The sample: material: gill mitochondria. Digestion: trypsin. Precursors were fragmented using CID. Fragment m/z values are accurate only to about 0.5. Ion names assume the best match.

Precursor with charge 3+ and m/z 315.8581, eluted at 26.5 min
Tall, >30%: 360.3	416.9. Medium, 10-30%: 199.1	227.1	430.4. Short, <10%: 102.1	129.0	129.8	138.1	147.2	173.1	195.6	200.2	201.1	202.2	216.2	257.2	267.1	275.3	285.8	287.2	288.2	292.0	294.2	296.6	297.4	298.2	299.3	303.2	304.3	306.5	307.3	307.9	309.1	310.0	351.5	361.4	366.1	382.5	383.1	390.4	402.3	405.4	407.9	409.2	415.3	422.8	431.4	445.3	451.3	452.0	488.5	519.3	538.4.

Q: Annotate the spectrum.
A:
- 275.3: y2
- 390.4: y3
- 519.3: y4
- 360.3: y6++
- 416.9: y7++
- 227.1: b2
- 199.1: a2

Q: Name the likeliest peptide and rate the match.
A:
1) LLSLEDKK | very high

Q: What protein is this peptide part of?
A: Cytochrome c oxidase subunit 4 (A0A8W8JWL7), residues 109 to 116 (shared; other genes: 4).

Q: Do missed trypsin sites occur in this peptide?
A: Cleavage was missed after K7, for a total of 1.